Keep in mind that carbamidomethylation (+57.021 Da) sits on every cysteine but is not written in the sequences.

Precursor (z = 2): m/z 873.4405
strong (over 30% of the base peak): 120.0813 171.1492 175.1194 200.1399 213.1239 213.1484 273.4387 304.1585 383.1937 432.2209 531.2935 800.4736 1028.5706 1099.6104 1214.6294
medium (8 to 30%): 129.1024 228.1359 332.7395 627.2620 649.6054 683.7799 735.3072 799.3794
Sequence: VVDSMDALDK[+42.0106]VVQER (prob. 0.99)
Molecular formula: C73H124N20O27S
Calculated monoisotopic mass: 1744.8666 Da
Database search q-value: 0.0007
Protein match: Large ribosomal subunit protein uL29m (MRPL47, Q9HD33)
Protein positions: 135-149
Taxon: Homo sapiens
Ion assignments: a2 171.1492; y1 175.1194; internal-VQ-CO 200.1399; internal-VQ 228.1359; y2 304.1585; b4-H2O 383.1937; y3 432.2209; y4 531.2935; y6 800.4736; y8 1028.5706; y9 1099.6104; y10 1214.6294

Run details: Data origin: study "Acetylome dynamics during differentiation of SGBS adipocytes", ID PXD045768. The sample was sourced from Homo sapiens. Conditions of this sample: strain: SGBS; material: differentiating adipocytes (cells); treatment: adipogenic differentiation; extract: acetyl-lysine immunoaffinity enriched peptides. Digestion of the proteins employed trypsin. Instrument used: Q Exactive HF.